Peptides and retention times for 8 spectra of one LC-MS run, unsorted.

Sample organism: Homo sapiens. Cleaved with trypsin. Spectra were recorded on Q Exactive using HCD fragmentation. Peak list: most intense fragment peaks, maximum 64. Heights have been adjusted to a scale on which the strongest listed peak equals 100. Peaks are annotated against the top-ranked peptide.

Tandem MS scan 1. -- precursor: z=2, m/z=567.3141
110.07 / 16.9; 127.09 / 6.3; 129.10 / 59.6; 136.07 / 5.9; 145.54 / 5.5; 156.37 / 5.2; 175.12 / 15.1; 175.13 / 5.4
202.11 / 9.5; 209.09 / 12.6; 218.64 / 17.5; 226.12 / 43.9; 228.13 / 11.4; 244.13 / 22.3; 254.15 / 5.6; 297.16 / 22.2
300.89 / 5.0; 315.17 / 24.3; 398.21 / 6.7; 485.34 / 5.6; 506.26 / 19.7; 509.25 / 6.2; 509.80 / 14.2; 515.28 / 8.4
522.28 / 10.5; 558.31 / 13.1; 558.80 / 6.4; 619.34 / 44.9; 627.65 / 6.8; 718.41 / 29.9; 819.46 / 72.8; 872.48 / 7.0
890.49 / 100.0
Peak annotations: [(175.12, "y1"), (506.26, "y4"), (619.34, "y5"), (718.41, "y6"), (819.46, "y7"), (890.49, "y8"), (509.80, "y9++"), (244.13, "b2"), (315.17, "b3"), (515.28, "b5"), (872.48, "y8-H2O"), (226.12, "b2-H2O"), (297.16, "b3-H2O"), (398.21, "b4-H2O"), (558.31, "prec-H2O++"), (558.80, "prec-NH3++")]
Hits: {"DKATVLTTER": "very strong"}
Retention time: 19.4 min

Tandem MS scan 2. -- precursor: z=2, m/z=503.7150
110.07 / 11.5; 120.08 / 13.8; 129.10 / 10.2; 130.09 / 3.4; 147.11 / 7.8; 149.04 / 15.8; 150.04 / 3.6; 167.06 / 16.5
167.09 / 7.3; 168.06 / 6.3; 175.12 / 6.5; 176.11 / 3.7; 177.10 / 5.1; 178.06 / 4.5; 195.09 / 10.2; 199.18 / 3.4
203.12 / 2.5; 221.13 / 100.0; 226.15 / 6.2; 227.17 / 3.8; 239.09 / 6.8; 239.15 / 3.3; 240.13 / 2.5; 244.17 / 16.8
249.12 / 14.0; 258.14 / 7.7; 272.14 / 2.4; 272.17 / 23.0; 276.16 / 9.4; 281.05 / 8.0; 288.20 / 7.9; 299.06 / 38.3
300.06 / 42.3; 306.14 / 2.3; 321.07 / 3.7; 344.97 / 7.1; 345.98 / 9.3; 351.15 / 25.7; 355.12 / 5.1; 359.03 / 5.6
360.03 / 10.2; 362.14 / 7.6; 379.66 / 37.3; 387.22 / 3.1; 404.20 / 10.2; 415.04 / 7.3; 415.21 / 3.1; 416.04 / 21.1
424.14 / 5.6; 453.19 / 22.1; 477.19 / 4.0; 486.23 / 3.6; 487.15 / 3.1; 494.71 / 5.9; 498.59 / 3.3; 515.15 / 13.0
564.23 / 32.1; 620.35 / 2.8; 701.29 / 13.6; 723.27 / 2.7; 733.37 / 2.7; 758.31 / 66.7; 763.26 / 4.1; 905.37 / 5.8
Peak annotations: [(147.11, "y1"), (244.17, "y2"), (404.20, "y3"), (564.23, "y4"), (701.29, "y5"), (351.15, "y5++"), (758.31, "y6"), (379.66, "y6++"), (905.37, "y7"), (453.19, "y7++"), (249.12, "b2"), (306.14, "b3"), (763.26, "b6"), (129.10, "y1-H2O"), (130.09, "y1-NH3"), (226.15, "y2-H2O"), (221.13, "a2"), (494.71, "prec-H2O++"), (167.09, "GH-CO internal"), (195.09, "GH internal"), (321.07, "C[Carbamidomethyl]C[Carbamidomethyl] internal"), (355.12, "GHC[Carbamidomethyl] internal"), (515.15, "GHC[Carbamidomethyl]C[Carbamidomethyl] internal"), (110.07, "immonium H"), (120.08, "immonium F")]
Hits: {"TFGHC[Carbamidomethyl]C[Carbamidomethyl]PK": "very strong"}
Retention time: 12.8 min

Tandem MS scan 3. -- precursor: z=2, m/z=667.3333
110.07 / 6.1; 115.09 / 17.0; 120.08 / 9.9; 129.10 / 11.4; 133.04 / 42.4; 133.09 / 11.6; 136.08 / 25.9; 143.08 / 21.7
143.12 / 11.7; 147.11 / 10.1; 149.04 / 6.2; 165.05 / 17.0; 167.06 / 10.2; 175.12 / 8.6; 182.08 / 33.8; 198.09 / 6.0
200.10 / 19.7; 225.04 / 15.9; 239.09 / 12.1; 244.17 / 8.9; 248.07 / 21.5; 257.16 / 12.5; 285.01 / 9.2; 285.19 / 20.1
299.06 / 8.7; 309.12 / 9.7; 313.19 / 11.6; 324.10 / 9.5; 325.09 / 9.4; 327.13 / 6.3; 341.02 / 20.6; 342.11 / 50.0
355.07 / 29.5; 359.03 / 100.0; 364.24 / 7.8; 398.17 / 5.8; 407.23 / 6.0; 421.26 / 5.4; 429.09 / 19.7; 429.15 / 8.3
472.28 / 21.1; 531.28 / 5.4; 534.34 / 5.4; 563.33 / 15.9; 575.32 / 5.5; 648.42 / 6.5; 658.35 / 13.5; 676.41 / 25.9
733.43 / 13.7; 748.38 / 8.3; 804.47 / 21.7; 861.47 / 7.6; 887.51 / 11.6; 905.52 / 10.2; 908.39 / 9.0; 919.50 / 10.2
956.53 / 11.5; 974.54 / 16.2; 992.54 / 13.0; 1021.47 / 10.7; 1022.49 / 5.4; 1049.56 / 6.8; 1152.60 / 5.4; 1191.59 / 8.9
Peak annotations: [(182.08, "y1"), (342.11, "y2"), (429.15, "y3"), (908.39, "y8"), (1021.47, "y9"), (1191.59, "y11"), (143.08, "b2"), (200.10, "b3"), (313.19, "b4"), (563.33, "b6"), (676.41, "b7"), (733.43, "b8"), (804.47, "b9"), (905.52, "b10"), (992.54, "b11"), (1152.60, "b12"), (324.10, "y2-H2O"), (887.51, "b10-H2O"), (974.54, "b11-H2O"), (115.09, "a2"), (285.19, "a4"), (648.42, "a7"), (364.24, "IIH internal"), (110.07, "immonium H"), (133.04, "immonium C(cam)"), (136.08, "immonium Y")]
Hits: {"AAGIIHLGATSC[Carbamidomethyl]Y": "very strong"}
Retention time: 46.8 min

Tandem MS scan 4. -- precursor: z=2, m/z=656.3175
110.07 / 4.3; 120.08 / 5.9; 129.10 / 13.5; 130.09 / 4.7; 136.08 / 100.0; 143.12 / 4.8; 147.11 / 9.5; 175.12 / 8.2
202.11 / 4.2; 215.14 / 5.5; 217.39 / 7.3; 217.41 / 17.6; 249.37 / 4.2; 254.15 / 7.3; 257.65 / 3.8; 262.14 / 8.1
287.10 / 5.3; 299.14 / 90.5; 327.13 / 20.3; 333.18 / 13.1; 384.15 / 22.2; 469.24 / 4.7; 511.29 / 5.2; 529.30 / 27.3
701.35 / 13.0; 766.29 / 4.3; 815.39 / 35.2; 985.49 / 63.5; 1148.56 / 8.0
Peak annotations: [(147.11, "y1"), (262.14, "y2"), (333.18, "y3"), (529.30, "y5"), (701.35, "y6"), (815.39, "y7"), (985.49, "y9"), (1148.56, "y10"), (327.13, "b2"), (384.15, "b3"), (129.10, "y1-H2O"), (130.09, "y1-NH3"), (299.14, "a2"), (287.10, "ND[Carbamidomethyl] internal"), (136.08, "immonium Y")]
Hits: {"YYGIND[Carbamidomethyl]PVADK": "strong"}
Retention time: 36.4 min

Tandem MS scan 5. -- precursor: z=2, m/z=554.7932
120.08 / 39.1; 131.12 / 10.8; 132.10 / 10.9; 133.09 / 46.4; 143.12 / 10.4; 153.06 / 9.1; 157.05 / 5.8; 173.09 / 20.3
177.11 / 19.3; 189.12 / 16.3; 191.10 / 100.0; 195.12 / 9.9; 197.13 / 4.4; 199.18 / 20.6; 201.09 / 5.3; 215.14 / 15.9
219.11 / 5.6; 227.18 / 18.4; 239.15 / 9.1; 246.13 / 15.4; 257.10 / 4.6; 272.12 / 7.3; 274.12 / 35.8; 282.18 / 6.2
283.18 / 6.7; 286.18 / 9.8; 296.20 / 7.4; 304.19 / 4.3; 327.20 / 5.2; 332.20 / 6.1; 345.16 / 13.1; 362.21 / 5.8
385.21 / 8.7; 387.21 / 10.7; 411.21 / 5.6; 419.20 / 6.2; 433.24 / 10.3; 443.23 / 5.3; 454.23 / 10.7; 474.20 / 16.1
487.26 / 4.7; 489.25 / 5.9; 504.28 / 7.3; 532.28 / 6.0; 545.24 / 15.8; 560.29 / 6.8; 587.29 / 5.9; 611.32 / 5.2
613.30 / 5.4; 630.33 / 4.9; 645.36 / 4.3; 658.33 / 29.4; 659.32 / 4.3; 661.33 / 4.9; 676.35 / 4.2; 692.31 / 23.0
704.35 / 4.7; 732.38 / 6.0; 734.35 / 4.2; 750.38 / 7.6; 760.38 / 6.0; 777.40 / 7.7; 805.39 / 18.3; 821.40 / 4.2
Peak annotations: [(191.10, "y2"), (304.19, "y3"), (274.12, "b2"), (387.21, "b3"), (587.29, "b5"), (658.33, "b6"), (805.39, "b7"), (173.09, "y2-H2O"), (286.18, "y3-H2O"), (433.24, "y4-H2O"), (504.28, "y5-H2O"), (246.13, "a2"), (630.33, "a6"), (777.40, "a7"), (197.13, "LT-H2O internal"), (201.09, "AE internal"), (215.14, "LT internal"), (219.11, "AF internal"), (272.12, "AEA internal"), (332.20, "AFL internal"), (345.16, "C[Carbamidomethyl]LA internal"), (362.21, "FLT internal"), (385.21, "LAEA internal"), (419.20, "AEAF internal"), (474.20, "C[Carbamidomethyl]LAE internal"), (120.08, "immonium F")]
Hits: {"IC[Carbamidomethyl]LAEAFLTA": "very strong"}
Retention time: 59.1 min

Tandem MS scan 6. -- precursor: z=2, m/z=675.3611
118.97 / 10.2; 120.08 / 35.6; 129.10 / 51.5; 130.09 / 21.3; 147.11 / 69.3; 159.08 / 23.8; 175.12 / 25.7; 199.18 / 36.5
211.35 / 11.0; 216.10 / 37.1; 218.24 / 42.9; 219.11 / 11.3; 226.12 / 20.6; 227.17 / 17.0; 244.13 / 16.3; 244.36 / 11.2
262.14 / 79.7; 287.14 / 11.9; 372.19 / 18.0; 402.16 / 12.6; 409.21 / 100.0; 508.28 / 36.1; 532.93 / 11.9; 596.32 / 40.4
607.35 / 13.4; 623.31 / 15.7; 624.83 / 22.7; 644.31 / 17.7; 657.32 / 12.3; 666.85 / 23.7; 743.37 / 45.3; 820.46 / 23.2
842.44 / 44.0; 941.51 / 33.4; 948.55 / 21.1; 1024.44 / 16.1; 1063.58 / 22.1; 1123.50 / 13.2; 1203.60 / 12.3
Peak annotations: [(147.11, "y1"), (262.14, "y2"), (409.21, "y3"), (508.28, "y4"), (607.35, "y5"), (820.46, "y7"), (948.55, "y8"), (1063.58, "y9"), (596.32, "y11++"), (624.83, "y12++"), (159.08, "b2"), (216.10, "b3"), (287.14, "b4"), (402.16, "b5"), (644.31, "b7"), (743.37, "b8"), (372.19, "b8++"), (842.44, "b9"), (941.51, "b10"), (1203.60, "b12"), (129.10, "y1-H2O"), (130.09, "y1-NH3"), (244.13, "y2-H2O"), (666.85, "prec-NH3++"), (120.08, "immonium F")]
Hits: {"TGGADKNVVVFDK": "very strong"}
Retention time: 40.0 min

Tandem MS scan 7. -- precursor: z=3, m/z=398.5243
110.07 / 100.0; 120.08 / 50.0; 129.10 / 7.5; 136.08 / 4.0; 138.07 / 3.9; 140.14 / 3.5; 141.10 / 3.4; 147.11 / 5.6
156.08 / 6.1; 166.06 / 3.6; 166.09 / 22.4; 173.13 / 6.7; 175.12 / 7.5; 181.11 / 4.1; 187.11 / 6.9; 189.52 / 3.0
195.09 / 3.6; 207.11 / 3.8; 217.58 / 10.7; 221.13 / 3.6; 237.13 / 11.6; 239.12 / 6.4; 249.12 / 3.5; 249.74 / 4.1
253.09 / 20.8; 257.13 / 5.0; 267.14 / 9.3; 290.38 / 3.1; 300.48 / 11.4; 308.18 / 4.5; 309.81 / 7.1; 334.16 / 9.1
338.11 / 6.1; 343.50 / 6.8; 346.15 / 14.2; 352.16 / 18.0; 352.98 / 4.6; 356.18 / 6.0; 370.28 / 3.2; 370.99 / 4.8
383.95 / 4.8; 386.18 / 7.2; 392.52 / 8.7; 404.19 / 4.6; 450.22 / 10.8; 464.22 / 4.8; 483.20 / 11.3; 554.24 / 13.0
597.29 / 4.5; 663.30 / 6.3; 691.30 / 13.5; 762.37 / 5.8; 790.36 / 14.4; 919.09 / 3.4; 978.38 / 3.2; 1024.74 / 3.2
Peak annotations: [(166.09, "y1"), (267.14, "y2"), (404.19, "y3"), (356.18, "y6++"), (253.09, "b2"), (352.16, "b3"), (483.20, "b4"), (554.24, "b5"), (691.30, "b6"), (346.15, "b6++"), (790.36, "b7"), (464.22, "b8++"), (249.12, "y2-H2O"), (386.18, "y3-H2O"), (334.16, "b3-H2O"), (663.30, "a6"), (762.37, "a7"), (392.52, "prec-H2O+++"), (237.13, "HV internal"), (239.12, "HT internal"), (110.07, "immonium H"), (120.08, "immonium F")]
Hits: {"HDVMAHVHTF": "very strong"}
Retention time: 27.0 min

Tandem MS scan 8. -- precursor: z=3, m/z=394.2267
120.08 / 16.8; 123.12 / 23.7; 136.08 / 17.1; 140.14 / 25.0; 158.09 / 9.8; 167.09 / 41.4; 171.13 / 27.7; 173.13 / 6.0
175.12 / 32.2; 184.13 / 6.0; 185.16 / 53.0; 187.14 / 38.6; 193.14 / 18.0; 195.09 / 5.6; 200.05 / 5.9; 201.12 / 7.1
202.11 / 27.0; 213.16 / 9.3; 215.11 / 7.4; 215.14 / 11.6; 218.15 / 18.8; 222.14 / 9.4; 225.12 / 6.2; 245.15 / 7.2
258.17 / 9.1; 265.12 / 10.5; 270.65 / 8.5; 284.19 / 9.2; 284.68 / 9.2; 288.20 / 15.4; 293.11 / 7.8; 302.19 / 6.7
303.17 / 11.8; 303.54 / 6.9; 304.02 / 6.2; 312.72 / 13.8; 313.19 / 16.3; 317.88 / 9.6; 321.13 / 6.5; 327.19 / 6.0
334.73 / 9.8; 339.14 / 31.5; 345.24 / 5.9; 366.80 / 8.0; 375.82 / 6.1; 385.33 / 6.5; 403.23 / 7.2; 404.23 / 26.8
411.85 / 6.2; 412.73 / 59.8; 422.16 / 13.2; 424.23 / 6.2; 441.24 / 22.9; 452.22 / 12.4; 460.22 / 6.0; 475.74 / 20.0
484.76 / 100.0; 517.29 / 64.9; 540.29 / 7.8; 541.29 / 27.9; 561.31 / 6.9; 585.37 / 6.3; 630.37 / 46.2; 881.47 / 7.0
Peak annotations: [(175.12, "y1"), (517.29, "y4"), (630.37, "y5"), (412.73, "y6++"), (881.47, "y7"), (441.24, "y7++"), (484.76, "y8++"), (541.29, "y9++"), (213.16, "b2"), (158.09, "y1-NH3"), (185.16, "a2"), (321.13, "SGH[Carbamidomethyl]-H2O internal"), (339.14, "SGH[Carbamidomethyl] internal"), (452.22, "ISGH[Carbamidomethyl] internal")]
Hits: {"VISGH[Carbamidomethyl]LGWVR": "strong"}
Retention time: 37.0 min